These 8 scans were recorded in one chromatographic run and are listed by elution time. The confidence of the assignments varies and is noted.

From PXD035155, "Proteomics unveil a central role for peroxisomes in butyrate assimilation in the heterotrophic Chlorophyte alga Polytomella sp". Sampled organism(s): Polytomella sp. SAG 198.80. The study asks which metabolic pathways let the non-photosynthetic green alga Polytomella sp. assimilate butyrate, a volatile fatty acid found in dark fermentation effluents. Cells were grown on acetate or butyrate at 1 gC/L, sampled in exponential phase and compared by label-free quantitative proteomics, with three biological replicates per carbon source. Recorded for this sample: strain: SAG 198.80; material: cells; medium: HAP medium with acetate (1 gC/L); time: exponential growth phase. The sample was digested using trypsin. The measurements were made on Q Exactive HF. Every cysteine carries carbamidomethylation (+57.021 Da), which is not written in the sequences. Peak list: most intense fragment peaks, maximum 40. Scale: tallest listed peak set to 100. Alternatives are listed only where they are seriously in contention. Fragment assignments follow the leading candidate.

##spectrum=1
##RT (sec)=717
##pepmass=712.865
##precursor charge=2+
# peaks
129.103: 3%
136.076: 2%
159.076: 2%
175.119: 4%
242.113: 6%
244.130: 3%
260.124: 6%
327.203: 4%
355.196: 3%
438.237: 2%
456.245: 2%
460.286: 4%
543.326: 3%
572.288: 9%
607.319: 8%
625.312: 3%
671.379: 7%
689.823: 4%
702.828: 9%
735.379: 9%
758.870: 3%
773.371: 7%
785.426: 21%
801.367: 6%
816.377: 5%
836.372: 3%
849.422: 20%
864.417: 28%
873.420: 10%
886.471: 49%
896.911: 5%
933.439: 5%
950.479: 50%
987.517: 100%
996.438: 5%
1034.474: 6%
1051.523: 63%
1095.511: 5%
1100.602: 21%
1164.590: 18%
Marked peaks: y1 +R 175.119; y4 +SVV 460.286; y5 +M[+15.9949] 607.319; y6 +Q 735.379; y7 +N 849.422; y8 +T 950.479; y9 +T 1051.523; y10 +L 1164.590; b2 +TG 159.076; b3 +T 260.124; y5-CH4SO 543.326; y6-CH4SO 671.379; y7-CH4SO 785.426; y8-CH4SO 886.471; y8-NH3 933.439; y9-CH4SO 987.517; y10-CH4SO 1100.602; b3-H2O 242.113; b4-H2O 355.196; b5-H2O 456.245
Shortlist:
- TGTLTTNQM[+15.9949]SVVR with an M+1 precursor 0.99
Matched intensity: 77%
Protein match: P-type Ca(2+) transporter (PPAR00522_LOCUS7380, A0A7S0UWQ2)
Neutral mass: 1423.715 Da (M+1 peak)
Order not shown by the fragments: T1-G2, S10-V12

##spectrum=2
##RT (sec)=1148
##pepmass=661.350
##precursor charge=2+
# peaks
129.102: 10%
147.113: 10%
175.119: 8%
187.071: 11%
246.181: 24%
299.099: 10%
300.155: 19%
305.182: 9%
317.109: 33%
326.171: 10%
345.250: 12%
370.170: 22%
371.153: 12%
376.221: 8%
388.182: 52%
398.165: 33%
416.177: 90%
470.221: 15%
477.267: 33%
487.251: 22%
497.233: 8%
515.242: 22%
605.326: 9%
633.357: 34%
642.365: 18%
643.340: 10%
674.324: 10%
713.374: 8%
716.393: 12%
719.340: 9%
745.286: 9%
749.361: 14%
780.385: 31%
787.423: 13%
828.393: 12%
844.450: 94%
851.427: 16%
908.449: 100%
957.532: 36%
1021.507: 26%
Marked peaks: y1 +K 147.113; y3 +TG 305.182; y4 +A 376.221; y5 +T 477.267; y7 +GV 633.357; y8 +M[+15.9949] 780.385; y9 +A 851.427; y10 +G 908.449; b2 +EG 187.071; b3 +I 300.155; y1-H2O 129.102; y8-CH4SO 716.393; y10-CH4SO 844.450; y11-CH4SO 957.532
Shortlist:
- EGILGAM[+15.9949]GVTATGK with an M+1 precursor 0.99
Matched intensity: 45%
Protein match: Uncharacterized protein (PPAR00522_LOCUS6499, A0A7S0URW2)
Neutral mass: 1320.685 Da (M+1 peak)
Order not shown by the fragments: E1-G2, G8-V9, T12-G13

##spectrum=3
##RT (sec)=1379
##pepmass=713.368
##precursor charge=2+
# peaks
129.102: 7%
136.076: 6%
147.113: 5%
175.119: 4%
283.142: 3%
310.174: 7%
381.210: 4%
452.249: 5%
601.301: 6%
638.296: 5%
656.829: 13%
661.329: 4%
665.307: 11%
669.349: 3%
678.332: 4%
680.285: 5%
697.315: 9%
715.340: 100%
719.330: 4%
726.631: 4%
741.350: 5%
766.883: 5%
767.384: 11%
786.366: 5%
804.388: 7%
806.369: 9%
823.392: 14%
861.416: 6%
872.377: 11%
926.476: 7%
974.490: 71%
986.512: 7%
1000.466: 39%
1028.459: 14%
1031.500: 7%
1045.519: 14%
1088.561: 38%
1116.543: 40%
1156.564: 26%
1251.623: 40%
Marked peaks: y1 +K 147.113; y2 +Y 310.174; y3 +A 381.210; y4 +A 452.249; y10 1000.466; y12 +GV 1156.564; y14++ +GV 656.829; b11 974.490; b12 +A 1045.519; y1-H2O 129.102; imm. Y 136.076
Shortlist:
- IGVGVGTGPVDAAYK, carrying a sodium ion in place of a proton (+21.982 Da) at an undetermined site 0.90
Protein match: 2-isopropylmalate synthase (PPAR00522_LOCUS18002, A0A7S0VD69)
Neutral mass: 1424.721 Da

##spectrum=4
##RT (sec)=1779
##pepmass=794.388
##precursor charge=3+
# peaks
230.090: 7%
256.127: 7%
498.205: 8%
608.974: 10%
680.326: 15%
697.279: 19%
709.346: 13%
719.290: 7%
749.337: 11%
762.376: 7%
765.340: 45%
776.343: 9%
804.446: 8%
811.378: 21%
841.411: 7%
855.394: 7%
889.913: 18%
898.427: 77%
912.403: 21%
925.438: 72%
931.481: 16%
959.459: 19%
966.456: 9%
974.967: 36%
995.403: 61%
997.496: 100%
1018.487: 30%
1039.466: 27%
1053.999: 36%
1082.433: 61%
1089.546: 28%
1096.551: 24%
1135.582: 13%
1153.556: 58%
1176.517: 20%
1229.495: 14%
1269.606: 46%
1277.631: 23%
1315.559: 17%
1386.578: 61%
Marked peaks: y17++ 889.913; y18++ +A 925.438; y19++ +V 974.967; y20++ +S 1018.487; y21++ +A 1053.999; y22++ +A 1089.546; y19-NH3++ 966.456; b3-H2O 256.127
Shortlist:
- TTAASVAEESEGERGVVAGDFLGK with an M+1 precursor 0.60
- none of these 0.40
Neutral mass: 2380.142 Da (M+1 peak)

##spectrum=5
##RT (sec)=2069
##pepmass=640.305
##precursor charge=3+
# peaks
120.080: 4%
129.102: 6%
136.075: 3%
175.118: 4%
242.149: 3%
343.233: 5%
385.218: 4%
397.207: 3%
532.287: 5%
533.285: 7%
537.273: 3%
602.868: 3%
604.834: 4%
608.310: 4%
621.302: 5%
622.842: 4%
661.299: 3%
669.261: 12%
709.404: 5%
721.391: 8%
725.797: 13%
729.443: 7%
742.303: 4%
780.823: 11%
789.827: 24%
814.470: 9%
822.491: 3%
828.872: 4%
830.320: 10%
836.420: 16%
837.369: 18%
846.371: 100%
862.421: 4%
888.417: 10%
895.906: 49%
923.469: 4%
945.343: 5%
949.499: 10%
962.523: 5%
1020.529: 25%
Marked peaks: y1 +R 175.118; y6 830.320; y7 +D 945.343; y11++ 669.261; y12++ +L 725.797; y13++ +Q 789.827; y14++ +L 846.371; y15++ +V 895.906; y13-H2O++ 780.823; y14-H2O++ 837.369; internal LQ 242.149; imm. F 120.080
Shortlist:
- KVLQLAGIEDCFTCSR, carrying a sodium ion in place of a proton (+21.982 Da) at an undetermined site 0.90
Protein match: Small ribosomal subunit protein uS5 (PPAR00522_LOCUS13820, A0A7S0V6W1)
Neutral mass: 1917.893 Da

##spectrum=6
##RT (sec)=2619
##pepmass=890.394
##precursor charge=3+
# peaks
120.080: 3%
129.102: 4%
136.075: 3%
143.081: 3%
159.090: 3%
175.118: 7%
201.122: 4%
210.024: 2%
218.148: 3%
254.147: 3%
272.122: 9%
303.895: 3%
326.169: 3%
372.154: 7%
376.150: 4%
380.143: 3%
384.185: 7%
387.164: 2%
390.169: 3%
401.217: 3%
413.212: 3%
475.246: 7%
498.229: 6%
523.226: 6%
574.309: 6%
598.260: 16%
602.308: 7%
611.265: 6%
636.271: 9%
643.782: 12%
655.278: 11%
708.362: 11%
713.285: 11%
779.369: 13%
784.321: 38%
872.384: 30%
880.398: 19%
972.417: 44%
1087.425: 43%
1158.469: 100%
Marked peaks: y1 +R 175.118; y4 +MYE 598.260; y5 +D 713.285; y6 +A 784.321; y9 +DST 1087.425; y10 +A 1158.469; y11++ +K 643.782; b2 +AA 143.081; b3 +E 272.122; internal EIM[+15.9949]-H2O 372.154; internal YTD 380.143; internal EIM[+15.9949] 390.169; imm. Y 136.075
Shortlist:
- AAEIM[+15.9949]EYTDLLDKADSTADMYER with an M+2 precursor 0.90
Matched intensity: 53%
Protein match: Oxysterol-binding protein (PPAR00522_LOCUS22186, A0A7S0VRR3)
Neutral mass: 2668.160 Da (M+2 peak)
Order not shown by the fragments: I4-D12, D15-T17, M20-E22

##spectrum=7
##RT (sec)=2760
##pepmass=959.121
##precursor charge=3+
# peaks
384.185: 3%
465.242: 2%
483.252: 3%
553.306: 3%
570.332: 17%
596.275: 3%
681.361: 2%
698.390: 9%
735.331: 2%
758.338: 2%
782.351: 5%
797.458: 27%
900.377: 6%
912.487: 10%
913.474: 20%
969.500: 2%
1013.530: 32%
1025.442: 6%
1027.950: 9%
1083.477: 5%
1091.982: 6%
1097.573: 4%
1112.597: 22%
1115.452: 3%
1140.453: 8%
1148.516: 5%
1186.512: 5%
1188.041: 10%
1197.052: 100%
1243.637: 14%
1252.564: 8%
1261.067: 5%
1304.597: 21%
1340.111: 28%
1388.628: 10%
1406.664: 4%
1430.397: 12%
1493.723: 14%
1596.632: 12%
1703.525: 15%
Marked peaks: y5 570.332; y6 +Q 698.390; y7 +V 797.458; y8 +D 912.487; y9 +T 1013.530; y10 +V 1112.597; y11 +M 1243.637; y13 +SY 1493.723; y17++ 1027.950; y18++ +Q 1091.982; y19++ +I 1148.516; y20++ +P 1197.052; y21++ +Q 1261.067; y22++ +S 1304.597; y23++ +A 1340.111; y24++ +P 1388.628; b5 483.252; y5-NH3 553.306; y6-NH3 681.361; y18-NH3++ 1083.477; y20-H2O++ 1188.041; y21-NH3++ 1252.564; b5-H2O 465.242; internal PASQ 384.185
Shortlist:
- VPASQPIQYNFDSYMVTDVQPGQLR plus a sodium ion in place of a proton (+21.982 Da), site not determined 0.90
Protein match: cytochrome-c oxidase (PPAR00522_LOCUS13761, A0A7S0V2N7)
Neutral mass: 2874.341 Da

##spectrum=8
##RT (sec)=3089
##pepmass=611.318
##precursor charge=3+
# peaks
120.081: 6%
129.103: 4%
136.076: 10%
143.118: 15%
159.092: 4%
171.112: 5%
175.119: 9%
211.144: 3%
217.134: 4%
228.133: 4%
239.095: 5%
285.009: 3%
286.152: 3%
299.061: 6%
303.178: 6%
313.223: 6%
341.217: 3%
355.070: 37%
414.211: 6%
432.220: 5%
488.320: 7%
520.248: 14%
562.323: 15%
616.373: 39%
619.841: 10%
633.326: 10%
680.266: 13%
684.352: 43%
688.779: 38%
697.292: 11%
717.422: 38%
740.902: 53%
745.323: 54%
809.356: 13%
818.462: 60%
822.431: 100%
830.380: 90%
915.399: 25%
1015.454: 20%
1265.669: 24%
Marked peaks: y1 +R 175.119; y4 +TLV 488.320; y6 +GA 616.373; y7 +T 717.422; y8 +T 818.462; y12++ 619.841; y13++ +E 684.352; y14++ +L 740.902; y15++ +Y 822.431; b8 915.399; internal AV-CO 143.118; internal AV 171.112; imm. Y 136.076
Shortlist:
- TSYLEDIAVTTGATLVR + a sodium ion in place of a proton (+21.982 Da) (site open) 0.90
Protein match: Uncharacterized protein (PPAR00522_LOCUS17685, A0A7S0VJG3)
Neutral mass: 1830.932 Da